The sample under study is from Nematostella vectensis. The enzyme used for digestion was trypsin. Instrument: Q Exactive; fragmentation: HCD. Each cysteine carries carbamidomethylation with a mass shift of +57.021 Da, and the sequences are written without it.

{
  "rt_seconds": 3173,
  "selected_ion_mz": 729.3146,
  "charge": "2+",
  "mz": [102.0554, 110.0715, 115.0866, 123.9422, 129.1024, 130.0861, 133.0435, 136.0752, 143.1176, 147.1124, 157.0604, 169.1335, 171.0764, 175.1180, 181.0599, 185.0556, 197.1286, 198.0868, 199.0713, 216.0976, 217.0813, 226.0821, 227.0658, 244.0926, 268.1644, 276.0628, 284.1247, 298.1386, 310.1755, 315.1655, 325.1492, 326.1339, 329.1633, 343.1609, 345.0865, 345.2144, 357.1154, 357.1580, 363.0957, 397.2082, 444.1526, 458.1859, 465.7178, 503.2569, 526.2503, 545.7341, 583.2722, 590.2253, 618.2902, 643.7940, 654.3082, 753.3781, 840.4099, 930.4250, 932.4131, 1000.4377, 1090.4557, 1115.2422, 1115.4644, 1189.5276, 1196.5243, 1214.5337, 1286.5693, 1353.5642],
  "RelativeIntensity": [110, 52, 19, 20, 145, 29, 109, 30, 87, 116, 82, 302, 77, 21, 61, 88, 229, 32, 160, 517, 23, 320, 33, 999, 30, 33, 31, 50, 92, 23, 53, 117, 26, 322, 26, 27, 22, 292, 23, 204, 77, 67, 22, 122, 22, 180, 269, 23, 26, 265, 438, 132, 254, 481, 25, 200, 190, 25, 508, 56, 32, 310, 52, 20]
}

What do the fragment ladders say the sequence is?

At charge 2+, a precursor m/z of 729.3146 gives a neutral mass of 1456.615 Da.

y series, C-terminal residue first, counted from water plus a proton (19.018):
y1 147.1124: +128.0946 = K
y2 310.1755: +163.0631 = Y
y3 397.2082: +87.0327 = S
y4 526.2503: +129.0421 = E
y5 583.2722: +57.0219 = G
y6 654.3082: +71.0360 = A
y7 753.3781: +99.0699 = V
y8 840.4099: +87.0318 = S
y9 1000.4377: +160.0278 = C(+57.02)
y10 1115.4644: +115.0267 = D
y11 1214.5337: +99.0693 = V
Between the last y ion and the whole peptide (MH+): 243.09 = a gap consistent with D + Q, or E + N, or G + W

b ions read from the N-terminal end; the starting point is a proton (1.007):
b2 244.0926: +243.0853 = a gap consistent with D + Q, or E + N, or G + W
b3 343.1609: +99.0683 = V
b4 458.1859: +115.0250 = D

Reading, N- to C-terminus: <243.0853>VDCSVAGESYK (unresolved stretches are given as masses).

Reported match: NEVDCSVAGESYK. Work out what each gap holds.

NE weighs 243.086, for the gap of 243.0853.
Peptide mass: 1456.614 Da (calculated).

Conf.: 0.99
Peak annotations: 102.06 -> immonium E | 129.10 -> y1-H2O | 130.09 -> y1-NH3 | 133.04 -> immonium C(cam) | 136.08 -> immonium Y | 147.11 -> y1 | 199.07 -> int ES-H2O | 216.10 -> a2 | 217.08 -> int ES | 226.08 -> b2-H2O | 227.07 -> b2-NH3 | 244.09 -> b2 | 276.06 -> int DC | 310.18 -> y2 | 315.17 -> a3 | 325.15 -> b3-H2O | 326.13 -> b3-NH3 | 343.16 -> b3 | 345.09 -> int DCS-H2O | 363.10 -> int DCS | 397.21 -> y3 | 458.19 -> b4 | 526.25 -> y4 | 583.27 -> y5 | 654.31 -> y6 | 753.38 -> y7 | 840.41 -> y8 | 1000.44 -> y9 | 1115.46 -> y10 | 1196.52 -> y11-H2O | 1214.53 -> y11